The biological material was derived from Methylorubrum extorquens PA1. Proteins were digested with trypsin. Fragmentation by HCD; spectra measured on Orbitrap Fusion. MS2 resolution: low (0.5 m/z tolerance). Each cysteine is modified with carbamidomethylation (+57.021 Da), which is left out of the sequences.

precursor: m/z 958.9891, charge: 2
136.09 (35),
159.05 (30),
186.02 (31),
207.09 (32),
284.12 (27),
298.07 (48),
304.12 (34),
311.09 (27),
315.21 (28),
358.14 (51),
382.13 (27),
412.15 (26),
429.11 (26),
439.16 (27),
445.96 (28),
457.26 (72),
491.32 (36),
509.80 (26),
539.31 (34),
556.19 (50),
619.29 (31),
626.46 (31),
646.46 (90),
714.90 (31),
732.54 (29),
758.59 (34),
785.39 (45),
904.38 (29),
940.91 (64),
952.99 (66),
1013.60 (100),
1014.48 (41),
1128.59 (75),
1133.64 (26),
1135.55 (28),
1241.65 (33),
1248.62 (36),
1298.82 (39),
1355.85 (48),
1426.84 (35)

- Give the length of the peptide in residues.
  19 residues in total.

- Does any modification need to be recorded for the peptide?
  No reportable modification.

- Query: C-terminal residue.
  Residue: arginine (R).

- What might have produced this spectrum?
  AYQGAAGGLDPALIDSLER 0.99

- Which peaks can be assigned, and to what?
  immonium Y = 136.09, a2 = 207.09, y2 = 304.12, b5 = 491.32, y5 or b7 = 619.29, y6 = 732.54, b10 = 904.38, y9 = 1013.60, y9 isotope = 1014.48, y10 = 1128.59, y11 = 1241.65, y12 = 1298.82, y13 = 1355.85, y14 = 1426.84

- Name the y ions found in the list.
  y2, y6, y9, y10, y11, y12, y13 and y14.

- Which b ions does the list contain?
  b5 and b10.

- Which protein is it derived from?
  Thymidylate kinase (tmk, A0AAX3WMJ0), residues 109 to 127.